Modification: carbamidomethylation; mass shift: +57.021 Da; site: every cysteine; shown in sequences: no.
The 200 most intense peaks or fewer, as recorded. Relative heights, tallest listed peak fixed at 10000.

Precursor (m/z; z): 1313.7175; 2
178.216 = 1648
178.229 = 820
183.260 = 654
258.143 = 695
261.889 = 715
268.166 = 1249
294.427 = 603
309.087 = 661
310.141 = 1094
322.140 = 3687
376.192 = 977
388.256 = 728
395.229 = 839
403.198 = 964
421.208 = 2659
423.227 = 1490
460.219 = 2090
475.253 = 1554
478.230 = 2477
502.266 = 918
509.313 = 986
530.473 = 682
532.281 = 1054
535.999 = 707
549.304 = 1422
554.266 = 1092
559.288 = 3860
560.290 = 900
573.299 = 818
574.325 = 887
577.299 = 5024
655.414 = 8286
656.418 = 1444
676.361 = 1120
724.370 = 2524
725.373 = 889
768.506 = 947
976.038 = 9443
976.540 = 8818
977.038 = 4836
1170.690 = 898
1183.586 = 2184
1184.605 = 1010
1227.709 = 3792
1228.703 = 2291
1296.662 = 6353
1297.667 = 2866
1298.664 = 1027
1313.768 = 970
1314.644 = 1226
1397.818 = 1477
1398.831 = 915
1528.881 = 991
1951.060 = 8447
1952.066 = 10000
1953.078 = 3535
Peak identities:
258.143 y2-NH3
268.166 IGP internal
310.141 PPD internal
322.140 b3
388.256 y3
403.198 b4-H2O
421.208 b4
423.227 PPDI internal
502.266 b5-H2O
549.304 a6
554.266 PPDIM internal
559.288 b6-H2O
560.290 b6-H2O 13C
577.299 b6
655.414 y6
656.418 y6 13C
676.361 b7
976.038 y19 2+
976.540 y19 2+ 13C
977.038 y19 2+ 13C2
1170.690 y11
1227.709 y12
1228.703 y12 13C
1397.818 y14
1398.831 y14 13C
1951.060 y19
1952.066 y19 13C
1953.078 y19 13C2
Candidate: SYAVVGVPPDIMGIGPAYAIPVALQK [probable, 85%]
PTMs: none
Elemental formula: C123H196N28O33S
Monoisotopic mass: 2625.4240 Da
Mass error: -1.4 ppm
Cleavages seen: 9 of 25
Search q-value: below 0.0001
Observed mass: 2625.420 Da

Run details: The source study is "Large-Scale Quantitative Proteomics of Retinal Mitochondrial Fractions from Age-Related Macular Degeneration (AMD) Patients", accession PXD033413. Sample from Homo sapiens. Experimental condition: material: retinal pigment epithelium, organelle-enriched fraction; clinical group: early AMD (Minnesota Grading System stage 2). Protease used: trypsin. What were the spectra measured on? Orbitrap Fusion Lumos.